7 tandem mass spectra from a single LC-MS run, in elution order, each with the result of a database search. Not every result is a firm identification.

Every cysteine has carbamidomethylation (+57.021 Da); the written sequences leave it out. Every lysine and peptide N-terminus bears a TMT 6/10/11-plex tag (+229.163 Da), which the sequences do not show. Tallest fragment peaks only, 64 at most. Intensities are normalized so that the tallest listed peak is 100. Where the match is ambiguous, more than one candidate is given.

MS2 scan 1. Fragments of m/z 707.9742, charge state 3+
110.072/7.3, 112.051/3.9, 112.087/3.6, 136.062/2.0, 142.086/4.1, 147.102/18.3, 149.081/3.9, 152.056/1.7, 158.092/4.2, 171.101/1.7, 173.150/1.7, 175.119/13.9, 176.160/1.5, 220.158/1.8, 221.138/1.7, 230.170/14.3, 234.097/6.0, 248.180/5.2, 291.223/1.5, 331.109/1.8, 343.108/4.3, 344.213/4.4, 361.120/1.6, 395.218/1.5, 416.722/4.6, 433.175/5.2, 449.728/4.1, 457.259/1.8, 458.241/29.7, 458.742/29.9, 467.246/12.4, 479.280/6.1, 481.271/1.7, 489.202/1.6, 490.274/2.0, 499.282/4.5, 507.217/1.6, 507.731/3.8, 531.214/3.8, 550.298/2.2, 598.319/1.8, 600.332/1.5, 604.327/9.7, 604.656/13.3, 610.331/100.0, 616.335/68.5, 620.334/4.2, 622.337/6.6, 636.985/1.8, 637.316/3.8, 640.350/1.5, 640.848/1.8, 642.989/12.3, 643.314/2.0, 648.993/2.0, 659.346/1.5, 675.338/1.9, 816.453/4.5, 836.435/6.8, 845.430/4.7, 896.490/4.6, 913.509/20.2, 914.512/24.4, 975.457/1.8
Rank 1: NHS[Phospho]GS[Phospho]RT[Phospho]PPVALSSSR
Reliability: 0.80
Alternative assignments: something unlisted, probability 0.20
Peak assignments:
ion	m/z
immonium H	110.072
immonium R-NH3	112.087
y1-NH3	158.092
y1	175.119
cleaved tag	230.170
b1	344.213
y9^2	457.259
b2	481.271
b3-H3PO4	550.298
y6	620.334
y8	816.453
y9-NH3	896.490
y9	913.509

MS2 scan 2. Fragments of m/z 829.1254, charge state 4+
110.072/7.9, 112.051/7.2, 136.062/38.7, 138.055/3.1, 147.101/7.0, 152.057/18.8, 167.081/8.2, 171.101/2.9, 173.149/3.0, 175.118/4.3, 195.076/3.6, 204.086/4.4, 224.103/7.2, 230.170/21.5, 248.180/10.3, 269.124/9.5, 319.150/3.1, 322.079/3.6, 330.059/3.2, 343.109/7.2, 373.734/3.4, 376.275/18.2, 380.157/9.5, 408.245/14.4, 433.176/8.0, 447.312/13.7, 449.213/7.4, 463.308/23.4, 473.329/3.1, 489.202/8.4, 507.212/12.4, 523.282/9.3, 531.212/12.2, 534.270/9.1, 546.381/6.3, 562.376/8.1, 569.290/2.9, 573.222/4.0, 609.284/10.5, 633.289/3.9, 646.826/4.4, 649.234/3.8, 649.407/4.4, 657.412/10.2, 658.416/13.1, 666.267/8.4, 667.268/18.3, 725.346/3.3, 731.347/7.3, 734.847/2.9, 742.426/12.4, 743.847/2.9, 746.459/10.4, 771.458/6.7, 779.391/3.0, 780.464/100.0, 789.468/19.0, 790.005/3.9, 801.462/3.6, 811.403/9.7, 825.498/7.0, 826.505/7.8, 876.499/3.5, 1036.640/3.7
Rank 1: GAHAHSGPTSAGSSS[Phospho]VPS[Phospho]PGQPGS[Phospho]PSVSK
Reliability: 0.15
Alternative assignments: GAHAHSGPTSAGSS[Phospho]SVPS[Phospho]PGQPGS[Phospho]PSVSK, probability 0.10; GAHAHSGPTSAGS[Phospho]SSVPS[Phospho]PGQPGS[Phospho]PSVSK, probability 0.10; GAHAHSGPTS[Phospho]AGSSSVPS[Phospho]PGQPGS[Phospho]PSVSK, probability 0.05; something unlisted, probability 0.60
The fragments leave the site open.
Peak assignments for the first candidate:
ion	m/z
immonium H	110.072
cleaved tag	230.170
y5^2	373.734
y1	376.275
y6-H3PO4^2	408.245
y2	463.308
y8^2	534.270
y3	562.376
y4	649.407
y5	746.459

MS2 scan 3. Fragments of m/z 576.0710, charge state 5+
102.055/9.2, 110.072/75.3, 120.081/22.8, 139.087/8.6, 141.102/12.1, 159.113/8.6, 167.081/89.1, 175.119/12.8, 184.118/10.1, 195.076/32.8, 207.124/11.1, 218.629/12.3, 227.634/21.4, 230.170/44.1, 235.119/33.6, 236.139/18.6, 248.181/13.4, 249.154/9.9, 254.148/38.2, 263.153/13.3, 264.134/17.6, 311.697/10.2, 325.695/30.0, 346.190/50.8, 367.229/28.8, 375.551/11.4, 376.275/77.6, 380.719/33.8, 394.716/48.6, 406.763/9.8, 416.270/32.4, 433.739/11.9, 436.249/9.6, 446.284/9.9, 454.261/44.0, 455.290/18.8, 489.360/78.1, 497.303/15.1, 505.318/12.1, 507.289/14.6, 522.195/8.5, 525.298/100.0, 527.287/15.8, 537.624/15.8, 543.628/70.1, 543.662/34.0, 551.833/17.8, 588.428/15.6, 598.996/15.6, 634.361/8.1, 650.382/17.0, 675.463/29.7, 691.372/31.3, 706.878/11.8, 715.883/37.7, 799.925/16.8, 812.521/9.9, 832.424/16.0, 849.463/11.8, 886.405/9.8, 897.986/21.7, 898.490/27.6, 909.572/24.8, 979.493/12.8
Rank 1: HSAPS[Phospho]PPVS[Phospho]VGS[Phospho]EEHPHSVLK
Reliability: 0.98
Formula: C111[13C]8H191N30[15N]2O44P3 | Mass error: +2.5 ppm | Intensity explained: 57% | Protein's organism: Mus musculus
Peak assignments:
ion	m/z
immonium E	102.055
immonium H	110.072
b1^2	184.118
internal HP-CO	207.124
b2-H2O^2	218.629
b2^2	227.634
cleaved tag	230.170
internal HP	235.119
b3-H2O^2	254.148
b3^2	263.153
b5-H3PO4^2	346.190
b1	367.229
y1	376.275
b6-H3PO4^2	394.716
y5^2	406.763
b2-H2O	436.249
y6-H2O^2	446.284
b2	454.261
y6^2	455.290
y2	489.360
a3	497.303
b3-H2O	507.289
b3	525.298
y3	588.428
y4	675.463
b5-H3PO4	691.372
y11-H3PO4^2	715.883
y5	812.521
b6	886.405
y6	909.572

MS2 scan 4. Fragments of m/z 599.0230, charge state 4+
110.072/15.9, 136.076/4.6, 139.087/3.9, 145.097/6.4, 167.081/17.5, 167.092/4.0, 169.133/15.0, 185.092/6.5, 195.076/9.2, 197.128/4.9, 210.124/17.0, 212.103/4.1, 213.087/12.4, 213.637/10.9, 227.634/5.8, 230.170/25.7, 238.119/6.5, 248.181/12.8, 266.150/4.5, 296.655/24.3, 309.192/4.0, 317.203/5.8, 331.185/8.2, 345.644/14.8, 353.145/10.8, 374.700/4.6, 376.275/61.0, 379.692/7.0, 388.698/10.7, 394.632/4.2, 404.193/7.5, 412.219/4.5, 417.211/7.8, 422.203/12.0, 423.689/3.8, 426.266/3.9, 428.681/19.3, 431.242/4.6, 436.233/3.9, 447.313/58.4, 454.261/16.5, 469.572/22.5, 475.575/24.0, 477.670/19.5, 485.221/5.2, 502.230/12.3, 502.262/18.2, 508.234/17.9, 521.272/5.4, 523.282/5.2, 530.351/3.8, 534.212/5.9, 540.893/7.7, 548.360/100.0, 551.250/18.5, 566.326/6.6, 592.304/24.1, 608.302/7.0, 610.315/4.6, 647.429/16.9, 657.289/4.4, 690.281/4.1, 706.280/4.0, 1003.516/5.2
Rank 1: SHS[Phospho]S[Phospho]PSLNPDAS[Phospho]PVTAK
Reliability: 0.80
Alternative assignments: SHS[Phospho]S[Phospho]PS[Phospho]LNPDASPVTAK, probability 0.05; SHSS[Phospho]PS[Phospho]LNPDAS[Phospho]PVTAK, probability 0.05
The fragments leave the site open.
Protein's organism: Mus musculus
Peak assignments for the first candidate:
ion	m/z
immonium H	110.072
internal PS-H2O	167.081
internal PV-CO	169.133
internal PS	185.092
internal PV	197.128
internal NP	212.103
internal PD	213.087
b2^2	227.634
cleaved tag	230.170
b1	317.203
b4-H3PO4^2	345.644
y1	376.275
b4^2	394.632
internal PSLN	412.219
a2	426.266
y2	447.313
b2	454.261
b6-H2O^2	477.670
b3-H3PO4	523.282
y3-H2O	530.351
b7-H2O^2	534.212
y3	548.360
b8-H3PO4^2	551.250
y4	647.429
b10-H3PO4^2	657.289
b4-H3PO4	690.281
b10^2	706.280

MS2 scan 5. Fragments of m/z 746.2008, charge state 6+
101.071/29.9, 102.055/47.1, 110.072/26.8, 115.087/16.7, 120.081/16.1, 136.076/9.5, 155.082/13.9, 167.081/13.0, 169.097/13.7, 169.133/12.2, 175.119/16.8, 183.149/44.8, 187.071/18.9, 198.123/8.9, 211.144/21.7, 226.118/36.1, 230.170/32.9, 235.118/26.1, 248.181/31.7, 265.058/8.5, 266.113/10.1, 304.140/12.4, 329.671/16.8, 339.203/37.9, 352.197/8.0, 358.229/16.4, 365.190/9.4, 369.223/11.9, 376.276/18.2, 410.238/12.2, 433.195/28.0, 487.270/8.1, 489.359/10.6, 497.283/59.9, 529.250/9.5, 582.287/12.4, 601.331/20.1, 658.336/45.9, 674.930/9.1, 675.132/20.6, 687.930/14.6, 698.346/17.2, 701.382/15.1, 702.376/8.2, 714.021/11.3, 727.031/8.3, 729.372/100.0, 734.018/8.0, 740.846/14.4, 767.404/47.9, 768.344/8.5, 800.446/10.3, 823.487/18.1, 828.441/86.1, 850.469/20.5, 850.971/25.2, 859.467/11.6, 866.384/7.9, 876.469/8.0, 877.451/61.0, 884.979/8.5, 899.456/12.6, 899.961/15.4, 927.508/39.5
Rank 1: QENGAVVPLQAGDGEEGPAPQPHS[Phospho]PPSTKT[Phospho]PPAN[Deamidated]GAPPR
Reliability: 0.90
Formula: C181[13C]8H299N51[15N]2O68P2 | Mass error: +8.0 ppm | Intensity explained: 56% | Protein's organism: Mus musculus
Peak assignments:
ion	m/z
immonium Q	101.071
immonium E	102.055
immonium H	110.072
y1	175.119
internal GPA	226.118
cleaved tag	230.170
internal PLQ	339.203
y3-NH3	352.197
b1	358.229
y3	369.223
internal PLQA	410.238
b2	487.270
y5	497.283
internal PLQAGD	582.287
b4	658.336
a5	701.382
b5	729.372
a6	800.446
b6	828.441
y15-H3PO4^2	850.469
y15-H3PO4^2 isotope	850.971
y9	877.451
y15^2	899.456
y15^2 isotope	899.961
b7	927.508

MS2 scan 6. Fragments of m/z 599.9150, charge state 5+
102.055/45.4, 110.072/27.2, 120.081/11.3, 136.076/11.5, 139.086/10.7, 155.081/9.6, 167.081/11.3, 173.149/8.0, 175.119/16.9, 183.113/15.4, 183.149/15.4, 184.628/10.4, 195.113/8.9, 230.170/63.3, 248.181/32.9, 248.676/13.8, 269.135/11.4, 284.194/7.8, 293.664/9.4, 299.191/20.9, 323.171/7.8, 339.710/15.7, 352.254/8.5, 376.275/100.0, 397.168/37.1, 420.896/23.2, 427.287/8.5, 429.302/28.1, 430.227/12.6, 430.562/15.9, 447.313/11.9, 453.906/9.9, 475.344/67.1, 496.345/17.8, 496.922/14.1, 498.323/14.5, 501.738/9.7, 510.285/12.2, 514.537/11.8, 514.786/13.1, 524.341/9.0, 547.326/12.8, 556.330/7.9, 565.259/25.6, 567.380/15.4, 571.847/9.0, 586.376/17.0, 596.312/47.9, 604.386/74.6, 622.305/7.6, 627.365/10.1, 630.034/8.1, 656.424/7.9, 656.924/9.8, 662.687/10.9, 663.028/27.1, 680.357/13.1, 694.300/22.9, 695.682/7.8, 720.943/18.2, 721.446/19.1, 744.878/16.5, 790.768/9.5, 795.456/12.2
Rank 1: S[Phospho]PAEAKS[Phospho]PAEAKS[Phospho]PIEVK
Reliability: 0.90
Formula: C112[13C]16H218N25[15N]4O45P3 | Mass error: +3.1 ppm | Intensity explained: 48% | Protein's organism: Mus musculus
Peak assignments:
ion	m/z
immonium E	102.055
cleaved tag	230.170
y1	376.275
b1	397.168
y2	475.344
b3	565.259
y3-H2O	586.376
precursor-H2O^5	596.312
y3	604.386
y8-H3PO4^2	656.424
y8-H3PO4^2 isotope	656.924
b9-H3PO4^2	680.357
b4	694.300
y9-H3PO4^2	720.943
y9-H3PO4^2 isotope	721.446
b10-H3PO4^2	744.878

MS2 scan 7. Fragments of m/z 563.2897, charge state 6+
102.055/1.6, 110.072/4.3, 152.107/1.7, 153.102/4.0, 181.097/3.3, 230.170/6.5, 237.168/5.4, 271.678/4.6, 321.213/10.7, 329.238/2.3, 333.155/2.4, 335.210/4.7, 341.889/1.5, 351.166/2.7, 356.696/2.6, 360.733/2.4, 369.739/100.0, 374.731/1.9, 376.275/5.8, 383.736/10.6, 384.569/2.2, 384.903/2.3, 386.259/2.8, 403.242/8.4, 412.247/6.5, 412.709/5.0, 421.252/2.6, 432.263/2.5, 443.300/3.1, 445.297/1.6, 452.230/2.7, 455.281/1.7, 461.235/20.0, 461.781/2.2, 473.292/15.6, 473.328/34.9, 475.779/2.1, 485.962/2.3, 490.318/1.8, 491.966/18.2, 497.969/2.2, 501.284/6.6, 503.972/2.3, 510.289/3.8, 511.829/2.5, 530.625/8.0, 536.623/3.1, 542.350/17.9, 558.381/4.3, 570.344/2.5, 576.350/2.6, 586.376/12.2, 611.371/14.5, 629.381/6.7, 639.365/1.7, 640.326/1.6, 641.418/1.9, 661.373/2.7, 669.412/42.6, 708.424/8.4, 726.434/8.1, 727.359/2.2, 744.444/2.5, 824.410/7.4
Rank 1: VGSPLT[Phospho]LTDAQTRVASPSQGQVGSSS[Phospho]PK at M+1
Reliability: 0.35
Alternative assignments: VGSPLTLTDAQTRVAS[Phospho]PSQGQVGSSS[Phospho]PK at M+1, probability 0.30; VGSPLTLTDAQTRVASPSQGQVGS[Phospho]SS[Phospho]PK at M+1, probability 0.10; VGSPLTLTDAQTRVASPS[Phospho]QGQVGSSS[Phospho]PK at M+1, probability 0.05; something unlisted, probability 0.20
The fragments leave the site open.
Peak assignments for the first candidate:
ion	m/z
cleaved tag	230.170
y2^2	237.168
y3-H3PO4^2	271.678
b1	329.238
y1	376.275
b2	386.259
a3	445.297
b3-H2O	455.281
b3	473.292
y2	473.328
y3-H3PO4	542.350
b4	570.344
y4-H3PO4	629.381
y3	640.326
y4	727.359

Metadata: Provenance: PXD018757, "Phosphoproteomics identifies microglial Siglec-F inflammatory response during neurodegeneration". Sample: Mus musculus. Recorded for this sample: method: TMT labelled, phosphopeptide enrichment, LC-MS/MS. Enzyme: trypsin. Ion dissociation was performed by HCD.